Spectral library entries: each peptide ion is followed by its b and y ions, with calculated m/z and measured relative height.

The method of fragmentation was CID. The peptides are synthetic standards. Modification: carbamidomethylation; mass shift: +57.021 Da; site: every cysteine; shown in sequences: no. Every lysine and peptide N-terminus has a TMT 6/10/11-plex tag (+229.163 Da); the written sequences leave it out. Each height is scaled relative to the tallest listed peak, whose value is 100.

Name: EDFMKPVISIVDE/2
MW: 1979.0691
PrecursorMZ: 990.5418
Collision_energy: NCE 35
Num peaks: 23
474.240 14 b2
475.240 3 y4
603.833 3 b6++
614.871 1 y9++
621.308 3 b3
653.367 18 b7++
675.356 1 y6
709.910 33 b8++
752.349 4 b4
753.926 39 y11++
774.424 2 y7
809.968 26 b10++
811.439 7 y12++
859.502 49 b11++
871.477 6 y8
917.015 100 b12++
1109.607 13 b5
1206.659 2 b6
1228.735 3 y9
1305.728 3 b7
1359.776 3 y10
1418.812 3 b8
1506.844 6 y11

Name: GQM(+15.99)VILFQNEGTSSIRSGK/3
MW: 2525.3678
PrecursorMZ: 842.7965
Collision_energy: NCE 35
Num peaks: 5
561.327 100 y9++
774.438 33 b5
820.434 33 y13++
876.976 67 y14++
933.518 67 y15++

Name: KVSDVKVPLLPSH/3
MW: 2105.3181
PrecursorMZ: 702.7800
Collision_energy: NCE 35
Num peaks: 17
243.109 1 y2
340.162 12 y3
444.781 4 b4++
453.246 2 y4
587.428 3 b1
609.892 7 y9++
663.382 7 y6
672.945 12 b6++
686.497 4 b2
722.479 26 b7++
762.451 1 y7
771.005 3 b8++
827.547 29 b9++
884.089 100 b10++
888.555 8 b4
932.616 2 b11++
976.132 28 b12++

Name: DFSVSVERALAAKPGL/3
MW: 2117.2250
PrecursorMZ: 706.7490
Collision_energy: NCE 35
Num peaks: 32
286.176 12 y3
345.197 28 b1
492.266 10 b2
563.369 35 y9++
575.309 43 b8++
579.298 15 b3
610.827 15 b9++
627.890 13 y10++
643.434 22 y4
667.369 17 b10++
677.424 10 y11++
678.366 45 b4
714.471 13 y5
720.940 8 y12++
738.406 15 b12++
765.398 18 b5
770.475 13 y13++
785.508 27 y6
813.991 15 y14++
864.466 22 b6
887.525 100 y15++
898.592 17 y7
917.035 17 b13++
965.562 7 b14++
969.629 25 y8
993.509 27 b7
1125.731 2 y9
1149.610 3 b8
1254.773 7 y10
1333.731 3 b10
1404.768 2 b11
1475.806 3 b12

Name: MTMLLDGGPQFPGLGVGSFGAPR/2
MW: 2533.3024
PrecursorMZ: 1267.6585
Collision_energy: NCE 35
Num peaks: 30
361.211 2 b1
400.230 2 y4
462.258 6 b2
547.299 2 y5
593.299 21 b3
634.331 2 y6
691.352 7 y7
706.383 29 b4
790.421 3 y8
819.467 20 b5
847.442 13 y9
934.494 100 b6
960.526 4 y10
991.515 10 b7
1017.548 4 y11
1048.537 23 b8
1114.600 71 y12
1273.648 7 b10
1420.717 32 b11
1486.780 19 y15
1543.802 8 y16
1574.791 1 b13
1600.823 90 y17
1687.875 4 b14
1715.850 17 y18
1744.896 1 b15
1828.934 12 y19
1843.965 3 b16
1900.986 1 b17
1942.018 2 y20